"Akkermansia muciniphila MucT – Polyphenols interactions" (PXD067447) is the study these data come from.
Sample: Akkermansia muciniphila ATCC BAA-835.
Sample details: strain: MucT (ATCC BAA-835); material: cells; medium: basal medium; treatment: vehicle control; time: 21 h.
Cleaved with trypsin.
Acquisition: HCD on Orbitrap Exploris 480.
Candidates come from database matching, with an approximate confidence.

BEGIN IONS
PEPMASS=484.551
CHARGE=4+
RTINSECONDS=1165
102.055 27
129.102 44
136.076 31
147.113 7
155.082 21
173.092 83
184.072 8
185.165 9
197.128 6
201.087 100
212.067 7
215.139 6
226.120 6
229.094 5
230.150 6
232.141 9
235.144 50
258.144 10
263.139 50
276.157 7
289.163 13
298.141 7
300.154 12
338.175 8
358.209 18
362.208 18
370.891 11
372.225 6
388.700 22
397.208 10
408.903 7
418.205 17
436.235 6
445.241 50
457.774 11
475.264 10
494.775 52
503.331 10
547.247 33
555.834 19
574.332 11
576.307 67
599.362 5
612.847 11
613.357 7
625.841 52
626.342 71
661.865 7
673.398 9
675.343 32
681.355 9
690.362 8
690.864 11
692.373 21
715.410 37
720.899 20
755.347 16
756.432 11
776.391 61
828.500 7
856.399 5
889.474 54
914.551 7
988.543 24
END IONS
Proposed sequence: KALVKGEVPVGAIVVKDGR, fairly high, 90%
PTMs: none; Chemical formula: C87H155N25O24; Calculated monoisotopic mass: 1934.1677 Da; Matched intensity: 8%; Protein's organism: Akkermansia muciniphila
Ion assignments:
- 102.055: immonium E
- 232.141: y2+
- 370.891: y11+++
- 457.774: y9++
- 475.264: y4+
- 555.834: y11++
- 574.332: y5+
- 673.398: y6+
- 914.551: y9+
Probable co-eluting peptide: AEVYVLTKEEGGR [z=3] - b2+ 201.087, y3+ 289.163, b3+ 300.154, y4+ 418.205, y5+ 547.247, y6+ 675.343, y7+ 776.391, y8+ 889.474, y9+ 988.543